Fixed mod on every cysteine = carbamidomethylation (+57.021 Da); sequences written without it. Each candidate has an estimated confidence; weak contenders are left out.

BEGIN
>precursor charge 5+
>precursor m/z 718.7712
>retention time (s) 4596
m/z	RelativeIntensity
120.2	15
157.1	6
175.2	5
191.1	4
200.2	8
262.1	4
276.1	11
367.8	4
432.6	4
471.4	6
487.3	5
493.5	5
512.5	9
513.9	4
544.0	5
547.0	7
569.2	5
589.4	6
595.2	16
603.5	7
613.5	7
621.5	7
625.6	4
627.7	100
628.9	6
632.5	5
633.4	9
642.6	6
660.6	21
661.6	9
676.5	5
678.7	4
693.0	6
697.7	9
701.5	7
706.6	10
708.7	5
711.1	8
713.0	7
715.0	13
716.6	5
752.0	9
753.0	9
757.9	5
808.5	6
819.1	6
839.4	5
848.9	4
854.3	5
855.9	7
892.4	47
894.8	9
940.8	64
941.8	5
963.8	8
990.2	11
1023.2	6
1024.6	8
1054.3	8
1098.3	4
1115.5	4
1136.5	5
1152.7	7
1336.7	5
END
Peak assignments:
175.2	y(1) +R
262.1	y(2) +S
487.3	y(4) +KP
854.3	y(7) +TEH
940.8	y(16)(2+)
627.7	y(16)(3+)
990.2	y(17)(2+) +V
660.6	y(17)(3+)
1054.3	y(18)(2+) +Q
752.0	y(19)(3+) +F
892.4	b(9)
512.5	b(10)(2+) +M
1136.5	b(11) +L
633.4	b(12)(2+) +E
1336.7	b(13) +A
855.9	b(16)(2+) +FQV
120.2	immonium F
Proposed peptides:
* ALLDAAHEAMLEAFQVPPGDRYQIVTEHKPSR, probability 99%
Elemental formula: C159H249N45O48S; Precursor error: +1.4 ppm; Matched intensity: 52%; Observed mass: 3588.820 Da; Stretches of unproven order: A1-A9, P17-V25, T26-H28, K29-P30

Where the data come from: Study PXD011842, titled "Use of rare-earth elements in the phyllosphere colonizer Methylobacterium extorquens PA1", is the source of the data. Sample organism: Methylorubrum extorquens PA1. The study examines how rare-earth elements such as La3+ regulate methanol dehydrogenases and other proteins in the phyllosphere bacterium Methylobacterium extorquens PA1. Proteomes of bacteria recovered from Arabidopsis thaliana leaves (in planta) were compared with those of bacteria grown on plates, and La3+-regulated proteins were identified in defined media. Sample details: strain: PA1; material: bacterial cells; setting: in planta (Arabidopsis thaliana phyllosphere). Enzymatic digestion was performed using trypsin. Instrument: Orbitrap Fusion, HCD. MS2 resolution: low (0.5 m/z tolerance).